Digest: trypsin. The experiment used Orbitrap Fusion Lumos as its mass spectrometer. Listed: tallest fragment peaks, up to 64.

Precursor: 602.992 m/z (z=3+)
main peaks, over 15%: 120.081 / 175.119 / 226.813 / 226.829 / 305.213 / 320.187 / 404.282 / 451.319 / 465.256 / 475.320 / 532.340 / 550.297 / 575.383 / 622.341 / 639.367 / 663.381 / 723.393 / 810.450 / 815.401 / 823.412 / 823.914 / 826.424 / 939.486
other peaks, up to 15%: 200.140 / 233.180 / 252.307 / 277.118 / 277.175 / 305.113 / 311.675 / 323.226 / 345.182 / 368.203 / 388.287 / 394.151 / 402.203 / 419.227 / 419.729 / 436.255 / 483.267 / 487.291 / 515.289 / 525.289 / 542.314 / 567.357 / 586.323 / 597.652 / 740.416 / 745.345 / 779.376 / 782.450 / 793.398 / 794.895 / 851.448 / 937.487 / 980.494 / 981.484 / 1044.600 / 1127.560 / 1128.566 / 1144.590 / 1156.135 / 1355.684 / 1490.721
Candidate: [+304.2071]-MNIFEQTPPNRR - 0.99
Mods: a TMTpro tag on the N-terminus; Monoisotopic mass: 1805.9531 Da; Bonds covered: 9 of 11; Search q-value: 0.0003; Neutral mass: 1805.954 Da; Order taken from the database: P9-R11
Peak identities:
120.081,imm. F
175.119,y1
305.213,cleaved tag
311.675,y5-NH3++
320.187,y5++
368.203,int. PNR
436.255,b1
465.256,int. PPNR
525.289,y4-NH3
542.314,y4
550.297,b2
622.341,y5-NH3
639.367,y5
663.381,b3
723.393,y6-NH3
740.416,y6
782.450,a4
810.450,b4
851.448,y7-NH3
939.486,b5
980.494,y8-NH3
1127.560,y9-NH3
1128.566,y9-NH3 M+1
1144.590,y9